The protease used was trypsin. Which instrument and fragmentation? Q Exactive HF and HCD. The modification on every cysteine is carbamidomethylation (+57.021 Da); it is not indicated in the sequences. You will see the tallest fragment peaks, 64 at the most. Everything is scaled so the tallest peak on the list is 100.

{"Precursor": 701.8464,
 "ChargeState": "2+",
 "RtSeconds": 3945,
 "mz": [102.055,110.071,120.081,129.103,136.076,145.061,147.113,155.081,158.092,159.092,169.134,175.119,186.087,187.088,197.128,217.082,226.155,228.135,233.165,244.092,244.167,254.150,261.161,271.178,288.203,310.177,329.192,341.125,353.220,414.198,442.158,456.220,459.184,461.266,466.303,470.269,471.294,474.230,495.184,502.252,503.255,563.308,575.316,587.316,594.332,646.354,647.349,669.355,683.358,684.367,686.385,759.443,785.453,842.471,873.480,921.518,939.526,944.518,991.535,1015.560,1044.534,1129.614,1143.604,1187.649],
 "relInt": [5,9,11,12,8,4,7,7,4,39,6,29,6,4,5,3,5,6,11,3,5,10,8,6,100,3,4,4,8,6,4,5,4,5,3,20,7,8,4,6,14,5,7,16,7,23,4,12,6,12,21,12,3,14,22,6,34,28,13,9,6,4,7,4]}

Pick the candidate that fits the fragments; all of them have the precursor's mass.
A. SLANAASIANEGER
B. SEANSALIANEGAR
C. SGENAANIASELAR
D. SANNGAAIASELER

The answer is C, SGENAANIASELAR. b and y ions matched in the spectrum: 1 for A, 2 for B, 10 for C and 1 for D.

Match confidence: 90%
Explained peaks: {"imm E": 102.055, "b2": 145.061, "y1-NH3": 158.092, "y1": 175.119, "b5-NH3": 442.158, "b5": 459.184, "y4-H2O": 470.269, "y5": 575.316, "y6": 646.354, "y7": 759.443, "y8": 873.480, "y9": 944.518, "y10": 1015.560, "y11": 1129.614}